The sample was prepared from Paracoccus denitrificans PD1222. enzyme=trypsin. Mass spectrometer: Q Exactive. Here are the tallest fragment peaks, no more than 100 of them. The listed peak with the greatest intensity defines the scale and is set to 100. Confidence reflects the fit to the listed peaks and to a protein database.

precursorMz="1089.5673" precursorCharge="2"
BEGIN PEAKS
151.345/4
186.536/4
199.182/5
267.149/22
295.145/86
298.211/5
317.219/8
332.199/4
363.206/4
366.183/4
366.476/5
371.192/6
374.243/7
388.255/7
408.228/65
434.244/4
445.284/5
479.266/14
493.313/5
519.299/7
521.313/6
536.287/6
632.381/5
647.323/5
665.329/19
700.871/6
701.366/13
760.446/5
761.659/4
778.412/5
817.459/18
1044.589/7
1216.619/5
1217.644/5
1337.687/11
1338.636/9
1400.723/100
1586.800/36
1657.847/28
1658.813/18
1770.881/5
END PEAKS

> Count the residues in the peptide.
The peptide is 22 residues long.

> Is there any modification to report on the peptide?
No modification to report.

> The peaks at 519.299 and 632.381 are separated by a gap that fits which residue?
gap=113.082; residue=leucine or isoleucine (L/I); residue mass=113.084

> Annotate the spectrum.
317.219 y3
388.255 y4
519.299 y5
632.381 y6
760.446 y8
817.459 y9
1044.589 y11
1216.619 y13
1400.723 y15
700.871 y15++
1586.800 y17
1657.847 y18
1770.881 y19
295.145 b2
408.228 b3
521.313 b4
778.412 b7
267.149 a2
298.211 internal-LIA
371.192 internal-IAGE
374.243 internal-FLI
445.284 internal-FLIA

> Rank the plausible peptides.
* FFLIAGEPSGDNLGGALMAGLK | almost certain, 99%

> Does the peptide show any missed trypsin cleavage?
Missed sites: 0.

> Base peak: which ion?
m/z 1400.723 is identified as y15, representing the last 15 residues (PSGDNLGGALMAGLK), charge 1+.